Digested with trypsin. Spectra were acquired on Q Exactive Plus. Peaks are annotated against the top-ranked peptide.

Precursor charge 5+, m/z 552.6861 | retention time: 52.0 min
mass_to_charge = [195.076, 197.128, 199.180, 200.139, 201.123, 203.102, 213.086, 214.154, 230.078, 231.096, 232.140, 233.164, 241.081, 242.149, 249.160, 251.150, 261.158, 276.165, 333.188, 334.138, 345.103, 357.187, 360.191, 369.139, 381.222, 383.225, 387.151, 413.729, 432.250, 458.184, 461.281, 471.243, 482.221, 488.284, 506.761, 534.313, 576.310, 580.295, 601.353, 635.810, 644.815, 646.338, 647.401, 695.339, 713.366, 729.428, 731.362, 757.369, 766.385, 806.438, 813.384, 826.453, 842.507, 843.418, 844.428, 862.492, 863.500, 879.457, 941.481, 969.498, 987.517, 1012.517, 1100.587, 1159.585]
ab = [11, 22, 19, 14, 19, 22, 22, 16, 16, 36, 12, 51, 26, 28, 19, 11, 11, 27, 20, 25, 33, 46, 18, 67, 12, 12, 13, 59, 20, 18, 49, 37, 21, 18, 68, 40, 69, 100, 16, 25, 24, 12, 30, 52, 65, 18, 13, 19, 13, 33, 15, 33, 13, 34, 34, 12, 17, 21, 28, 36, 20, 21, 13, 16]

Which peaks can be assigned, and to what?
580.295: y10²⁺
576.310: y5
506.761: y9²⁺
369.139: b3-H2O
713.366: y6
413.729: y7²⁺
695.339: y12²⁺
461.281: y4
357.187: y6²⁺
471.243: y8²⁺
969.498: b8-H2O
231.096: a2
843.418: b22³⁺
806.438: b7-H2O
826.453: y7
242.149: internal QL
941.481: y8
241.081: b2-H2O
334.138: internal FAD
635.810: y11-H2O²⁺
644.815: y11²⁺
197.128: internal PV
1012.517: y9
482.221: b4-H2O
987.517: b8
333.188: y3
757.369: y14-H2O²⁺
360.191: internal PVY
488.284: internal KPVY
1159.585: y10
214.154: internal QL-CO
387.151: b3
1100.587: b9
766.385: y14²⁺
232.140: y2
251.150: internal LH

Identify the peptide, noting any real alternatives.
- EEQLKPVYLQAATEFADLHDKTGR	0.99

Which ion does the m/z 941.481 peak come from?
m/z 941.481, ion y8, the last 8 residues (DLHDKTGR), charge 1+.